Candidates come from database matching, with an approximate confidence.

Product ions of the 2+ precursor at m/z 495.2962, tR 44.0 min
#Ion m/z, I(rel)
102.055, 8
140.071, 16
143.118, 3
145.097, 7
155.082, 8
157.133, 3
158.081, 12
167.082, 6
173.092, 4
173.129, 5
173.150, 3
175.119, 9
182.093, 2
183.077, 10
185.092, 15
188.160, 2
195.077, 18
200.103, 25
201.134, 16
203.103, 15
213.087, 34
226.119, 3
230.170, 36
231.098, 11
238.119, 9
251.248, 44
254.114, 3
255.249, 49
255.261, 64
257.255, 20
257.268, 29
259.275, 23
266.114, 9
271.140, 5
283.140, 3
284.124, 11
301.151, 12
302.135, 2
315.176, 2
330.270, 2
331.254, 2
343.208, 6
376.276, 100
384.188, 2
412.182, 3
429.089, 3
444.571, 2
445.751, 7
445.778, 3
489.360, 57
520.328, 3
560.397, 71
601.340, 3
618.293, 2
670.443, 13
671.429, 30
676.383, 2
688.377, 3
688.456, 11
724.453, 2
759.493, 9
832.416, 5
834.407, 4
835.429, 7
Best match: ETAQAIK[+229.1629] (probable, 85%) or ETAQALK[+229.1629] (unlikely, 15%)
These differ only by I and L, which have the same mass.
Mods: a TMT 6/10/11-plex tag on K7 | Chemical formula: C40[13C]4H77N10[15N]O14 | Monoisotopic mass: 988.5756 Da | Intensity explained: 47% | Measured neutral mass: 988.578 Da
Marked peaks for the first candidate:
- 376.276: y1+
- 489.360: y2+
- 560.397: y3+
- 688.456: y4+
- 759.493: y5+
- 231.098: b2+
- 302.135: b3+
- 670.443: y4-H2O+
- 671.429: y4-NH3+
- 213.087: b2-H2O+
- 284.124: b3-H2O+
- 412.182: b4-H2O+
- 102.055: a1+
- 203.103: a2+
- 271.140: int(AQA)
- 283.140: int(TAQ-H2O)
- 301.151: int(TAQ)
- 230.170: cleaved tag

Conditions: Derived from Cyprinodon variegatus. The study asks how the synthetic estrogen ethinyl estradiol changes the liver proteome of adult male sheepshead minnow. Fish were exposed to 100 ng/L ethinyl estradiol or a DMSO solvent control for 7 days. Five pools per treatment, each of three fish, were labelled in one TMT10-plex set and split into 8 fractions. Proteins were cut into peptides with trypsin. Instrument used: LTQ Orbitrap Elite.